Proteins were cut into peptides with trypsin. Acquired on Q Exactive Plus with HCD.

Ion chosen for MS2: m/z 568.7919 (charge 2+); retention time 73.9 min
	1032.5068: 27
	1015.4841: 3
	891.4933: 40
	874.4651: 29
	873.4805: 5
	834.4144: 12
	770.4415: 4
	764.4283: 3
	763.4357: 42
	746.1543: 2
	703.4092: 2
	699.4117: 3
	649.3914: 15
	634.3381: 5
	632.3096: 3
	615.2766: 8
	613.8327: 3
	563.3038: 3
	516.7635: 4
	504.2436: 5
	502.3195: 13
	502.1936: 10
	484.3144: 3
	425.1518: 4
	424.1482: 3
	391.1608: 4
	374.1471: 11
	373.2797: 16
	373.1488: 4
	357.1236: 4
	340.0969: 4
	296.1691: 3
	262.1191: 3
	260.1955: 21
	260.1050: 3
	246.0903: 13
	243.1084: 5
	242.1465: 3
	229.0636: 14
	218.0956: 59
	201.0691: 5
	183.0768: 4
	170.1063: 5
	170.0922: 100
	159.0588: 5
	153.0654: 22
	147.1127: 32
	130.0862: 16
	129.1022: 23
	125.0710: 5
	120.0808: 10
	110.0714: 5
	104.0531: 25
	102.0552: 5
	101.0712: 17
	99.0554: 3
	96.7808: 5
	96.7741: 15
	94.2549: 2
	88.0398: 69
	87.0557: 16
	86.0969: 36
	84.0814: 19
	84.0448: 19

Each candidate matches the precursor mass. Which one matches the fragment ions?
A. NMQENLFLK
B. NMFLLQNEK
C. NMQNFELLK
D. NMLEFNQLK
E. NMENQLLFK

Chosen: C (NMQNFELLK).

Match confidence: very high, 99%
Fragment annotation: y1 +K = 147.1127 | y2 +L = 260.1955 | y3 +L = 373.2797 | y4 +E = 502.3195 | y5 +F = 649.3914 | y6 +N = 763.4357 | y7 +Q = 891.4933 | b2 +NM = 246.0903 | b3 +Q = 374.1471 | y1-H2O = 129.1022 | y1-NH3 = 130.0862 | y4-H2O = 484.3144 | y7-H2O = 873.4805 | y7-NH3 = 874.4651 | b2-NH3 = 229.0636 | b3-NH3 = 357.1236 | a1 = 87.0557 | a2 = 218.0956 | internal-QN = 243.1084 | internal-MQ = 260.1050 | internal-NF = 262.1191 | internal-NFE-H2O = 373.1488 | internal-NFE = 391.1608 | internal-NFEL = 504.2436 | Imm-E-H2O = 84.0448 | Imm-K-NH3 = 84.0814 | Imm-L/I = 86.0969 | Imm-Q = 101.0712 | Imm-E = 102.0552 | Imm-M = 104.0531 | Imm-F = 120.0808